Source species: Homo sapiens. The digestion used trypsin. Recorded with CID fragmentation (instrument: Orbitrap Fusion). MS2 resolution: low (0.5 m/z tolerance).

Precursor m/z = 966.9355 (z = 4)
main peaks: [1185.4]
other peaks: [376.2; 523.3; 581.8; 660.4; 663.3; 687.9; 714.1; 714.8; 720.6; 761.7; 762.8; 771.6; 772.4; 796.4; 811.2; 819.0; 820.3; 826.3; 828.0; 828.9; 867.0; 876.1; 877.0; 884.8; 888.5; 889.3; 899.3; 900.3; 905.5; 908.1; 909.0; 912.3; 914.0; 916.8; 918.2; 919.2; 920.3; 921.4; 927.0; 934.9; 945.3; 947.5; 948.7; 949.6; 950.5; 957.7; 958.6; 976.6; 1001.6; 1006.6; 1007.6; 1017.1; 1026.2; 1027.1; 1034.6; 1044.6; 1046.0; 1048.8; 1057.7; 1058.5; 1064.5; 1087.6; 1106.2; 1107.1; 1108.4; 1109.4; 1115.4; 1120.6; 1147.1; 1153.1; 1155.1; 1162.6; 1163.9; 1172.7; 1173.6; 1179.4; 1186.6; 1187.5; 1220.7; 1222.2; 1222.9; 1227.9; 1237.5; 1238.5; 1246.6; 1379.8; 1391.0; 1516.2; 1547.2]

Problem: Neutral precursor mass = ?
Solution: That works out to 3863.713 Da: (m/z − 1.00728) × 4.

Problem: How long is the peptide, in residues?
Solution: The peptide has 30 residues.

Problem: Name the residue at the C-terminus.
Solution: Lysine, symbol K.

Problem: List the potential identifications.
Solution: SPQPPVEEEDEHFDDTVVC(cam)LDTYNC(cam)DLHFK(tmt)
Certainty: high
Could also be: nothing close

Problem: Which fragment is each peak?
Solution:
y2+ 523.3
y8++ 663.3
y9++ 714.1
y10++ 771.6
y11++ 828.0
y12++ 908.1
y15++ 1057.7
y17++ 1172.7
b10+ 1108.4
b16++ 927.0
b18++ 1026.2
b10+ iso1 1109.4

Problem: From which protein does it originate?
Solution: Heterogeneous nuclear ribonucleoprotein U (HNRNPU, Q00839), residues 271 to 300.

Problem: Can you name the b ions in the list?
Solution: b10, b16 and b18.